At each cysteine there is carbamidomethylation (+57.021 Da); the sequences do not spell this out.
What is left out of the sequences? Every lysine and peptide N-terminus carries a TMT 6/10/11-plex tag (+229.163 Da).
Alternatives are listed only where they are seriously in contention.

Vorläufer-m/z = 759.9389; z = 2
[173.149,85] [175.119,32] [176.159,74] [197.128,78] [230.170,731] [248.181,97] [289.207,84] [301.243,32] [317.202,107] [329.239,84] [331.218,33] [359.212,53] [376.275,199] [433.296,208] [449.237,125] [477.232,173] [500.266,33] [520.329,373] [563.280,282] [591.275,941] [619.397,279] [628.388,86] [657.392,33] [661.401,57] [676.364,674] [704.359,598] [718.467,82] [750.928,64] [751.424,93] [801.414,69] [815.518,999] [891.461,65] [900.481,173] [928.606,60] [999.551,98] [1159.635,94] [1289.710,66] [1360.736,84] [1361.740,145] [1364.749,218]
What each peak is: 376.275 [y1+ +K] | 433.296 [y2+ +G] | 520.329 [y3+ +S] | 619.397 [y4+ +V] | 718.467 [y5+ +V] | 815.518 [y6+ +P] | 928.606 [y7+ +I] | 317.202 [b1+ +S] | 477.232 [b2+ +C] | 591.275 [b3+ +N] | 704.359 [b4+ +I] | 801.414 [b5+ +P] | 900.481 [b6+ +V] | 999.551 [b7+ +V] | 289.207 [a1+] | 449.237 [a2+] | 563.280 [a3+] | 676.364 [a4+] | 750.928 [prec-H2O++] | 751.424 [prec-NH3++] | 197.128 [internal PV] | 230.170 [intact tag]
Candidate sequences: {"SCNIPVVSGK": "99%"}
Theoretical neutral mass: 1517.8641 Da; Error: -0.6 ppm; Matched intensity: 83%; Backbone bonds with an ion: 9 of 9; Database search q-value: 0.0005

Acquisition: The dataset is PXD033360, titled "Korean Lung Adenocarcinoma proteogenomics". Sampled organism(s): Homo sapiens. The sample: material: lung tissue; clinical group: never-smoker lung adenocarcinoma without EGFR or ALK alteration; extract: tryptic peptides, high-pH reversed-phase fraction, global proteome; fraction: 8. Enzyme: trypsin. The fragmentation method was HCD, and the measurements were made on Q Exactive.